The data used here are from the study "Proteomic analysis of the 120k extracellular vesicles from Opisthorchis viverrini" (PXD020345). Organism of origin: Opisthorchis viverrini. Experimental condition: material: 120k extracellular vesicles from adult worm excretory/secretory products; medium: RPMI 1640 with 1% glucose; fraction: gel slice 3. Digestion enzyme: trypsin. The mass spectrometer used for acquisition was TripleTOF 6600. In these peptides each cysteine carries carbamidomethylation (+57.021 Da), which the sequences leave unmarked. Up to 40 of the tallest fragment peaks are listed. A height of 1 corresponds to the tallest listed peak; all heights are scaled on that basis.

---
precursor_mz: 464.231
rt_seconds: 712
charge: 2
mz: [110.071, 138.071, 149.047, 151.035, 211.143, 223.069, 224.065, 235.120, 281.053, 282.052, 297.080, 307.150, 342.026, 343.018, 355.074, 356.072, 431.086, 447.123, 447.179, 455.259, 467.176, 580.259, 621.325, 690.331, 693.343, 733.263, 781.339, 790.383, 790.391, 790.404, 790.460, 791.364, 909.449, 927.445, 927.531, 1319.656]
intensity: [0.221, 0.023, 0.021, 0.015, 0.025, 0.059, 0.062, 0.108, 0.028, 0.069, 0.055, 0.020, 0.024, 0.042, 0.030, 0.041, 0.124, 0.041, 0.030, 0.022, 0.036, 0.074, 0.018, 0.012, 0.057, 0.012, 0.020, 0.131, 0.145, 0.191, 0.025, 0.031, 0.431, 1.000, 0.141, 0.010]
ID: HPIICCK
Confidence: 99%
PTMs: only the fixed ones | Explained intensity: 20% | Cleavages seen: 6 of 6 | Taxon: Opisthorchis viverrini | Precursor neutral mass: 926.447 Da | Residues the ladder does not order: none
Peak assignments:
* 467.176 = y3
* 580.259 = y4
* 693.343 = y5
* 790.391 = y6
* 235.120 = b2
* 621.325 = b5
* 781.339 = b6
* 110.071 = Imm-H